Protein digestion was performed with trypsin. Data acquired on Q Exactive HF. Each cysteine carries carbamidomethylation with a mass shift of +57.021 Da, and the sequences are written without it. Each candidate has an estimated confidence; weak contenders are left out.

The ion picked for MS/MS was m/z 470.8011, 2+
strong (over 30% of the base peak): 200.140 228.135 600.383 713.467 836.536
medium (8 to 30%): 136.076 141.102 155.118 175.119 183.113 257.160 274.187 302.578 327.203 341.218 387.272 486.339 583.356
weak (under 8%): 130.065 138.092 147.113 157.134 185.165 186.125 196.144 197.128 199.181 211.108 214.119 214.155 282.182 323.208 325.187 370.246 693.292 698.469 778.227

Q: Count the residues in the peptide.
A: Number of residues: 8.

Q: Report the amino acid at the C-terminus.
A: R, arginine.

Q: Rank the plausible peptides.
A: NLINVIVR - 0.99

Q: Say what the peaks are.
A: [(175.119, "y1"), (186.125, "int(NV-CO)"), (200.140, "a2"), (211.108, "b2-NH3"), (214.119, "int(NV)"), (228.135, "b2"), (257.160, "y2-NH3"), (274.187, "y2"), (323.208, "b3-H2O"), (327.203, "int(INV)"), (341.218, "b3"), (370.246, "y3-NH3"), (387.272, "y3"), (486.339, "y4"), (583.356, "y5-NH3"), (600.383, "y5"), (713.467, "y6")]